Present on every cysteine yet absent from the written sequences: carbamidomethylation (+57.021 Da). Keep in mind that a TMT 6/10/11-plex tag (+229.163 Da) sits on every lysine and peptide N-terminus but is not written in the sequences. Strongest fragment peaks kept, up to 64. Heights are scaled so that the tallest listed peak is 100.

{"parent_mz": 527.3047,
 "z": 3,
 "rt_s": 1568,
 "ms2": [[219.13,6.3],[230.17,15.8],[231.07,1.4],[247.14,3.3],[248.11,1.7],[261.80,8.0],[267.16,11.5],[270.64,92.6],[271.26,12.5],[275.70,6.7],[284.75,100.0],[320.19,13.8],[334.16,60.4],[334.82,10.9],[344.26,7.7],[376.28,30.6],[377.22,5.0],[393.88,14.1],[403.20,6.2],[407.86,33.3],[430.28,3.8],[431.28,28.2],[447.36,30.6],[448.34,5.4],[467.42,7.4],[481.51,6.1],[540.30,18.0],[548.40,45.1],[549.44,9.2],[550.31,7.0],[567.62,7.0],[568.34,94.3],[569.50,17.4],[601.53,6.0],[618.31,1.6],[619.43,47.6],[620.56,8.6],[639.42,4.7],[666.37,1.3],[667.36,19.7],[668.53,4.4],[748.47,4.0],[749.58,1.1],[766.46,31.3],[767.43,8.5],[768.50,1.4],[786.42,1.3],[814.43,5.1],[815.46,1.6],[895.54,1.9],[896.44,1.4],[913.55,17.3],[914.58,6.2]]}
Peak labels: y1 = 376.28 | y2 = 447.36 | y3 = 548.40 | y4 = 619.43 | y5 = 766.46 | y6 = 913.55 | b1 = 344.26 | b2 = 431.28 | b3 = 568.34 | b3++ = 284.75 | b4 = 667.36 | b4++ = 334.16 | b5 = 814.43 | b5++ = 407.86 | b6++ = 481.51 | b8++ = 567.62 | y2-NH3 = 430.28 | y5-H2O = 748.47 | a2 = 403.20 | a3 = 540.30 | a4 = 639.42 | y1 iso1 = 377.22 | y3 iso1 = 549.44 | b3 iso1 = 569.50 | y4 iso1 = 620.56 | b4 iso1 = 668.53 | y5-H2O iso1 = 749.58 | y5 iso1 = 767.43 | b5 iso1 = 815.46 | y6 iso1 = 914.58
Proposed sequence: NSHVFFATAK
Est. probability: 0.99
Elemental formula: C68[13C]8H116N16[15N]2O18
Precursor mass error: -0.1 ppm
Share of listed intensity explained: 74%
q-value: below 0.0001
Protein: Cadherin-17 (Cdh17, Q9R100)
Protein positions: 303-312
Protein's organism: Mus musculus
Order not fixed by the main ion series: none

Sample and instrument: Origin (species): Mus musculus. Proteolysis was carried out with trypsin. Instrument = Orbitrap Eclipse. Fragment tolerance: 0.5 m/z.